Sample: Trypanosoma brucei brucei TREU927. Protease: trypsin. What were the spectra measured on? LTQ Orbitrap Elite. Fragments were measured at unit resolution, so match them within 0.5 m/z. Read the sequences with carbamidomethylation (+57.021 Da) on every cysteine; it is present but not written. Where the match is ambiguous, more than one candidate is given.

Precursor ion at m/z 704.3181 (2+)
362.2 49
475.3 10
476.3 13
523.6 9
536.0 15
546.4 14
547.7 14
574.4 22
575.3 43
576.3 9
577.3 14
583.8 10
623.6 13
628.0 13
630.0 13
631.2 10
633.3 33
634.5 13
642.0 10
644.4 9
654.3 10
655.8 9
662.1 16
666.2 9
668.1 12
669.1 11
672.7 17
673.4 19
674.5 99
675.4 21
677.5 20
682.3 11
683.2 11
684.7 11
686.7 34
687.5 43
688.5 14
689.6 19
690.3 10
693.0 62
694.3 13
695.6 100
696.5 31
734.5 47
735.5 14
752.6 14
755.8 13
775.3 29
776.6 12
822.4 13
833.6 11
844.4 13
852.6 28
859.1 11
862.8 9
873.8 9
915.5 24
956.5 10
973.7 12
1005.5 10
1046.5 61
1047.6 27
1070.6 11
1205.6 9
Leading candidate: SDASAANGGKDCVR [90%]
Modifications: only the fixed ones | Formula: C53H90N20O23S | Error: +0.6 ppm | Explained intensity: 25% | Bond coverage: 3 of 13 | Protein match: Uncharacterized protein (Tb09.160.1020, Q38FT5) | Protein's organism: Trypanosoma brucei | Precursor neutral mass: 1406.622 Da
Marked peaks: y(5) (677.5), y(6) (734.5), y(12) (1205.6), b(8) (674.5), b(11)-H2O (956.5), a(6) (475.3), prec-H2O++ (695.6), b(8) isotope (675.4), y(6) isotope (735.5)